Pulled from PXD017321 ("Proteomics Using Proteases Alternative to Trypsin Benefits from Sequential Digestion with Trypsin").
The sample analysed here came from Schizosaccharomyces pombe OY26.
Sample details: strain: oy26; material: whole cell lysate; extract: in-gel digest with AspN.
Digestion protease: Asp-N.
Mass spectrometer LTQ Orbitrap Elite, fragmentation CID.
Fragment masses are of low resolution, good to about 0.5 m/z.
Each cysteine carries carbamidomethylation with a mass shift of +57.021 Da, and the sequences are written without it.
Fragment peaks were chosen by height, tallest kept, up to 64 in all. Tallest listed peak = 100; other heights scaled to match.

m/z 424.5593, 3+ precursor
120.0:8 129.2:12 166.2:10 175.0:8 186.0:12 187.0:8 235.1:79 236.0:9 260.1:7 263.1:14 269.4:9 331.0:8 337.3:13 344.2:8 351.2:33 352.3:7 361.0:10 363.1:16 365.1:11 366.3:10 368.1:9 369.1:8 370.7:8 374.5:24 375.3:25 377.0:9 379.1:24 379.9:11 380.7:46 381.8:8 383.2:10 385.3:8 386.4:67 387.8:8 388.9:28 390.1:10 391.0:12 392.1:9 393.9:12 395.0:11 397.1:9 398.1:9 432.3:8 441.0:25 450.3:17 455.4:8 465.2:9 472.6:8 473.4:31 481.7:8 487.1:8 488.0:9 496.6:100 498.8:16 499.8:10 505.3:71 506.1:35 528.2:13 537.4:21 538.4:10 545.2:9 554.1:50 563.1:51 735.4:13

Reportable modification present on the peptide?
No, nothing to report.

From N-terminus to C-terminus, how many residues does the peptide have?
Its length is 11 residues.

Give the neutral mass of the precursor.
Neutral mass = 3 × (m/z − 1.00728) = 1270.656 Da.

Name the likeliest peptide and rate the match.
{"DFEKSKSVGKF": "99%"}

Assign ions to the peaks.
120.0 = immonium F | 166.2 = y(1) | 235.1 = a(2) | 260.1 = y(5)-18(2+) | 263.1 = b(2) | 269.4 = y(5)(2+) | 351.2 = y(3) | 352.3 = y(3) iso1 | 377.0 = y(7)(2+) | 386.4 = y(10)(3+) | 441.0 = y(8)(2+) | 450.3 = y(4) | 505.3 = y(9)(2+) | 537.4 = y(5) | 538.4 = y(5) iso1 | 554.1 = b(10)(2+) | 735.4 = b(6)

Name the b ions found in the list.
b2, b6 and b10.

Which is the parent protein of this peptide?
eIF-2-alpha kinase activator gcn1 (gcn1, Q10105), residues 640 to 650.